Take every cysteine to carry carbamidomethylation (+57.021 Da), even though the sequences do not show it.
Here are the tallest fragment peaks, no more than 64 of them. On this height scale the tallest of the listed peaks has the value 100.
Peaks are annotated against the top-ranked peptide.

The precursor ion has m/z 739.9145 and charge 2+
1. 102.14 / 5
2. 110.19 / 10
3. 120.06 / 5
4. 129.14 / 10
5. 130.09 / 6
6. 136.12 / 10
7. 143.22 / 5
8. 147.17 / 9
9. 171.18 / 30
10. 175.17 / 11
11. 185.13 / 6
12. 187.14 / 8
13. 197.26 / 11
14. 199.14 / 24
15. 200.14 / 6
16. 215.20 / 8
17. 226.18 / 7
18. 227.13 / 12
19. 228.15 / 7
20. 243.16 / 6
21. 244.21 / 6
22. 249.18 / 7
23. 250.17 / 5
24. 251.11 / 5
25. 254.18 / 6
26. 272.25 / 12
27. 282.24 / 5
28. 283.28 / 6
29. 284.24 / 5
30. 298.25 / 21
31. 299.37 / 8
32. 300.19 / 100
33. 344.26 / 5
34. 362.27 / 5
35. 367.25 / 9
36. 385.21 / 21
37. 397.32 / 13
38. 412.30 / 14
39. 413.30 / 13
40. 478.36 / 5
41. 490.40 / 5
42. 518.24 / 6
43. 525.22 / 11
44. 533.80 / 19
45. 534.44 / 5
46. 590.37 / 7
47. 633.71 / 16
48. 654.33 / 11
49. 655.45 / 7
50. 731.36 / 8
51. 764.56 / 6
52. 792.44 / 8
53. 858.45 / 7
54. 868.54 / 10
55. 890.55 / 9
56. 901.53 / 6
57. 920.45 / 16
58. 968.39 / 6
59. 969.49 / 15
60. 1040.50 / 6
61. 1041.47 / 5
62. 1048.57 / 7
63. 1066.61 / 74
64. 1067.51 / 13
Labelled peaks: imm H = 110.19, y1-H2O = 129.14, a2 = 143.22, y1 = 147.17, b2 = 171.18, a3 = 272.25, b3-H2O = 282.24, b3 = 300.19, a4 = 385.21, y3 = 412.30, b4 = 413.30, y4 = 525.22, y9++ = 533.80, y10++ = 590.37, y5 = 654.33, y7 = 868.54, y8 = 969.49, y9-H2O = 1048.57, y9 = 1066.61, y9 isotope = 1067.51
Putative peptide: LGEIPTTIELHQK
Reliability: very high
Mods: none | Monoisotopic mass: 1477.8140 Da | Precursor error: +0.3 ppm | Explained intensity: 53% | Cleavages seen: 9 of 12 | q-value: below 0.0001 | From protein: Uncharacterized protein (SPN3US_0179, G5DES2) | Location: 134-146 | Species: Salmonella phage | Measured neutral mass: 1477.814 Da | Residues the ladder does not order: L1-G2, T7-I8, H11-Q12

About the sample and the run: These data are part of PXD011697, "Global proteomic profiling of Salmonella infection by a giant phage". The sample derives from Salmonella phage SPN3US. Sample details: material: cells; medium: M9CA medium with glucose. Protease: trypsin. The instrument in this experiment was Orbitrap Fusion Lumos. MS2 resolution: low (0.5 m/z tolerance).